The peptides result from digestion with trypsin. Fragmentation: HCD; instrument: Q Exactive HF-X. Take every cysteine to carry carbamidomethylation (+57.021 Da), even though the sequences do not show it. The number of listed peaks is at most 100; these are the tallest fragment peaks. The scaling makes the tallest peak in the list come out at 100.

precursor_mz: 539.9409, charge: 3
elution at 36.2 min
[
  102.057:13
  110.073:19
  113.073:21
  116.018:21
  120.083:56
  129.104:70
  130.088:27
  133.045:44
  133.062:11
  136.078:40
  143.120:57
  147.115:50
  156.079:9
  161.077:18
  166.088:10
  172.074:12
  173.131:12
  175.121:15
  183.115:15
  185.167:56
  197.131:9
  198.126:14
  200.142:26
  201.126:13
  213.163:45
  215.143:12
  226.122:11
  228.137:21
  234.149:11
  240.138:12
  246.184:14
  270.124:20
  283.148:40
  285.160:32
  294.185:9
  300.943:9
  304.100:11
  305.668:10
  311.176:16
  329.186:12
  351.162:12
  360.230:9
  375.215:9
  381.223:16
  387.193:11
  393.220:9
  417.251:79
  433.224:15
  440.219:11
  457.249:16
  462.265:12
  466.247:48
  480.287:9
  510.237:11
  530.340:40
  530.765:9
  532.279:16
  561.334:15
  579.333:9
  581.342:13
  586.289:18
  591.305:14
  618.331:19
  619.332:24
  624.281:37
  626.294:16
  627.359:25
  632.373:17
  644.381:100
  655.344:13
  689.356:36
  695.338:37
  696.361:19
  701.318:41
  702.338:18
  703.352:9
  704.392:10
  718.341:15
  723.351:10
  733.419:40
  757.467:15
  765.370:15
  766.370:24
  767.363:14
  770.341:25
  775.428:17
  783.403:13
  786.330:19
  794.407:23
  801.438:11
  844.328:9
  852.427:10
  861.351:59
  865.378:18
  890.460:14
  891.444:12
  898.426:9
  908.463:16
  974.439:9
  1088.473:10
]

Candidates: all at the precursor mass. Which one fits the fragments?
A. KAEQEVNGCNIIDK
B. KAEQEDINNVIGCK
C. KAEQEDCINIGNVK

C - KAEQEDCINIGNVK.

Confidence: 0.99
Labelled peaks:
644.381 → y6
417.251 → y4
129.104 → y1-18
861.351 → b7
147.115 → y1
133.045 → C(cam) immonium
701.318 → b6
530.340 → y5
285.160 → internal NIG
130.088 → y1-17
200.142 → b2
627.359 → y6-17
586.289 → b5
311.176 → b3-18
457.249 → b4
183.115 → b2-17
757.467 → y7
246.184 → y2
102.057 → E immonium
329.186 → b3
351.162 → b6^2+
440.219 → b4-17
1088.473 → b9
844.328 → b7-17
360.230 → y3
974.439 → b8
Further peaks fit a co-eluting peptide: HTAAENVSTEIPVNH [z=3] - y1 156.079, y2 270.124, y4 466.247, b5 510.237, y5 579.333, b6 624.281, b7 723.351